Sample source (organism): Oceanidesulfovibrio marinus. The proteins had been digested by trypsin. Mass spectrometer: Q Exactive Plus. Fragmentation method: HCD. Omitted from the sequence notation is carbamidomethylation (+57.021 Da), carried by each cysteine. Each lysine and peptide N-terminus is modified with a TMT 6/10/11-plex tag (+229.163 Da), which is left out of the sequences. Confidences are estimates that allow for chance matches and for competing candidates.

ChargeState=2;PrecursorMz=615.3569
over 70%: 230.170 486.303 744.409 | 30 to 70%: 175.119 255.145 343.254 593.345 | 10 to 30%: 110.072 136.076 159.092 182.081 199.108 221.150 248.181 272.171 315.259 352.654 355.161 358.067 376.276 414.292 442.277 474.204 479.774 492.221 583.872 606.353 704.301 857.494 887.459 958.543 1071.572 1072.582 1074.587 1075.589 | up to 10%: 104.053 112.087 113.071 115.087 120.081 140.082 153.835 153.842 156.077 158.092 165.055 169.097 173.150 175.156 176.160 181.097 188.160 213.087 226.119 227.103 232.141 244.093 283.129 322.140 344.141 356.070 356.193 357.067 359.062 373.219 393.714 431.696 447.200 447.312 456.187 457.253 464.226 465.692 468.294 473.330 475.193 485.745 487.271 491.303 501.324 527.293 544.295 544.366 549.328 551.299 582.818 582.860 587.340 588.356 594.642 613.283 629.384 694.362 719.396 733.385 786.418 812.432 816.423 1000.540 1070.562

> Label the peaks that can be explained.
175.119 is y1 +R | 272.171 is y2 +P | 373.219 is y3 +T | 486.303 is y4 +I | 816.423 is y7 +SQD | 887.459 is y8 +A | 343.254 is b1 +L | 414.292 is b2 +A | 501.324 is b3 +S | 629.384 is b4 +Q | 744.409 is b5 +D | 857.494 is b6 +I | 958.543 is b7 +T | 158.092 is y1-NH3 | 255.145 is y2-NH3 | 356.193 is y3-NH3 | 468.294 is y4-H2O | 315.259 is a1 | 473.330 is a3 | 606.353 is prec-H2O(2+) | 112.087 is imm(R-NH3) | 230.170 is tag ion

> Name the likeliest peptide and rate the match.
{"LASQDITPR": 0.99}

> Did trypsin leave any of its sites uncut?
None.

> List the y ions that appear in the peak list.
y1, y2, y3, y4, y7 and y8.

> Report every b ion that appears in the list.
b1, b2, b3, b4, b5, b6 and b7.

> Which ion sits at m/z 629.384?
The m/z 629.384 peak is b4, meaning the first 4 residues (LASQ), charge 1+.